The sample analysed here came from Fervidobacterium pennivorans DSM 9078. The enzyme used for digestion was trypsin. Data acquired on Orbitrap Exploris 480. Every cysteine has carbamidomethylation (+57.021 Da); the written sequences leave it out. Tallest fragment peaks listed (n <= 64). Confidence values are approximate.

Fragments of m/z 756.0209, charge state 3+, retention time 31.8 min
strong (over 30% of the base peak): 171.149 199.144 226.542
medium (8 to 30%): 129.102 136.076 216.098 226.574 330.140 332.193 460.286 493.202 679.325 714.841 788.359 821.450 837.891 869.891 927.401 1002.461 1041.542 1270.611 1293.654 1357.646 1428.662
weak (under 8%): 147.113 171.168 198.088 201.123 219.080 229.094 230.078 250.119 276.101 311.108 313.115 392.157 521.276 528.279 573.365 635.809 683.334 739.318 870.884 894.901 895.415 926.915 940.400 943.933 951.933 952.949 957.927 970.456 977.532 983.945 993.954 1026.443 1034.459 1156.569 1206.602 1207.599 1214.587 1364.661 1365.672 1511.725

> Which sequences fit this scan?
VVTNNYM(+15.99)ASGGDGYTM(+15.99)LKGQK
ID confidence: 99%

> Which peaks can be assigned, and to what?
147.113 = y1; 332.193 = y3; 460.286 = y4; 573.365 = y5; 821.450 = y7; 1041.542 = y9; 521.276 = y9++; 1156.569 = y10; 1270.611 = y12; 635.809 = y12++; 1357.646 = y13; 679.325 = y13++; 1428.662 = y14; 714.841 = y14++; 788.359 = y15++; 869.891 = y16++; 926.915 = y17++; 983.945 = y18++; 1034.459 = y19++; 199.144 = b2; 528.279 = b5; 129.102 = y1-H2O; 1511.725 = y15-CH4SO; 837.891 = y16-CH4SO++; 951.933 = y18-CH4SO++; 1002.461 = y19-CH4SO++; 171.149 = a2; 198.088 = int. TN-H2O; 201.123 = int. VT; 216.098 = int. TN; 219.080 = int. M(+15.99)A; 229.094 = int. NN; 230.078 = int. GGD; 311.108 = int. YM(+15.99); 330.140 = int. TNN; 392.157 = int. NNY; 493.202 = int. TNNY; 136.076 = Imm-Y

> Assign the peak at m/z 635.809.
The signal at m/z 635.809 corresponds to y12++, namely the last 12 residues (GGDGYTMLKGQK), charge 2+.